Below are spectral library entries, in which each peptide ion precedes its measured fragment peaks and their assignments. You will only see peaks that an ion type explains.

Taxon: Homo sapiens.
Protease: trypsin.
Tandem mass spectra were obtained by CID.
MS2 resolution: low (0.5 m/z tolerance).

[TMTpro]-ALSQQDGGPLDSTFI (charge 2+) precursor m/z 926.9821
1061.57   100 <b8+>,
1271.73   79 <b10+>,
489.33   62 <b2+>,
832.47   49 <b5+>,
947.56   48 <b6+>,
1386.76   48 <b11+>,
792.48   39 <y7+>,
1004.57   37 <b7+>,
906.35   33 <y9+>,
1364.65   31 <y13+>,
376.30   27 <b1+>,
548.31   25 <a3+>,
704.54   25 <b4+>
Confidence: 0.99

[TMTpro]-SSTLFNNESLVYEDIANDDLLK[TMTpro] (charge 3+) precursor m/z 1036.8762
451.31   100 <y1+>,
1496.79   92 <b11+>,
1497.74   82 <b11+ iso1>,
1021.64   65 <y6+>,
564.40   60 <y2+>,
1092.64   51 <y7+>,
1330.16   46 <b21++>,
1093.65   33 <y7+ iso1>,
748.85   31 <b11++>,
1397.73   30 <b10+>,
1022.62   30 <y6+ iso1>,
1265.11   27 <y19++>,
907.55   24 <y5+>,
1320.75   22 <y9+>,
1273.09   22 <b20++>,
1398.68   22 <b10+ iso1>,
792.52   21 <y4+>,
840.45   20 <b5+>,
693.40   20 <b4+>,
452.26   18 <y1+ iso1>,
1004.59   18 <y6-NH3+>,
1197.60   18 <b8+>,
1659.78   16 <b12+>,
677.42   14 <y3+>,
793.47   14 <y4+ iso1>
Confidence: 0.99